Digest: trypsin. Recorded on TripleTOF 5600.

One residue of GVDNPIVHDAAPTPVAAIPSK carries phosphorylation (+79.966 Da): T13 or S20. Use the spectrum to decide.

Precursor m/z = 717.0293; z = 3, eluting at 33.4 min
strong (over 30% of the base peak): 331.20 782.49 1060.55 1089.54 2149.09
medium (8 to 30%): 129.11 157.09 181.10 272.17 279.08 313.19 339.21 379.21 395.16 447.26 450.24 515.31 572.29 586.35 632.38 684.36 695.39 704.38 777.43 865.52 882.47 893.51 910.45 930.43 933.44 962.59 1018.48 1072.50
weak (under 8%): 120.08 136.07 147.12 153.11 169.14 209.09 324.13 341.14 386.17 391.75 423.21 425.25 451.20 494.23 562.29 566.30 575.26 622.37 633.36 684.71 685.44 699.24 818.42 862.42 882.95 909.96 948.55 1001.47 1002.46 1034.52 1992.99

Modified at T13: GVDNPIVHDAAPT(ph)PVAAIPSK. Agreement with y3 at 331.20, y6 at 586.35 and y8 at 782.49 is found for T13 but not for S20.

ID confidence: 0.99
What each peak is: 147.12 [y1], 331.20 [y3], 515.31 [y5], 586.35 [y6], 685.44 [y7], 782.49 [y8], 1060.55 [y10], 566.30 [y11 2+], 882.47 [y17 2+], 1992.99 [y19], 157.09 [b2], 386.17 [b4], 1018.48 [b10], 1089.54 [b11], 313.19 [y3-H2O], 865.52 [y9-H3PO4], 930.43 [b9-NH3], 1001.47 [b10-NH3], 1072.50 [b11-NH3], 684.36 [precursor-H3PO4 3+], 2149.09 [precursor]